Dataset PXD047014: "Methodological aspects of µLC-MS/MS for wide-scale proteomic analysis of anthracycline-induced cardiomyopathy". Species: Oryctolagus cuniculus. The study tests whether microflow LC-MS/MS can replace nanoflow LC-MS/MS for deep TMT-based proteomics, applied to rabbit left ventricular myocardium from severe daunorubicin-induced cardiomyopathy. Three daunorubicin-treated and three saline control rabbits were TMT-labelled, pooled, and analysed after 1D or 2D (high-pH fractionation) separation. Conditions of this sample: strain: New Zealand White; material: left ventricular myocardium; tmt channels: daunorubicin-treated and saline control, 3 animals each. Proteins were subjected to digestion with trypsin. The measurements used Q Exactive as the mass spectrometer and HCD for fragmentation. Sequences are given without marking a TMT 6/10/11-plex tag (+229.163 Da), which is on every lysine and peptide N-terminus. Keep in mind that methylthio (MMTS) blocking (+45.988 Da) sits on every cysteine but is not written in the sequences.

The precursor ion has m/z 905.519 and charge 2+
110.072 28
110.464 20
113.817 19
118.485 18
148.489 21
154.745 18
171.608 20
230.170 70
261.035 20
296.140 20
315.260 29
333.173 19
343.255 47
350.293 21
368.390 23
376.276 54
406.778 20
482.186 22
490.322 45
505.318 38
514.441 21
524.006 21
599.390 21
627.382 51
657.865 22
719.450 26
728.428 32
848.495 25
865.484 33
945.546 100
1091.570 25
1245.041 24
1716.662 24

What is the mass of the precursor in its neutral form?
1809.023 Da, the result of (m/z minus 1.00728) times 2.

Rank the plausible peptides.
LFHTHPETLEK
Confidence in the match: very strong, 99%

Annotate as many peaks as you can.
110.072 is H immonium, 230.170 is cleaved tag, 315.260 is a1, 343.255 is b1, 376.276 is y1, 490.322 is b2, 505.318 is y2, 599.390 is a3, 627.382 is b3, 719.450 is y4, 728.428 is b4, 848.495 is y5, 865.484 is b5, 945.546 is y6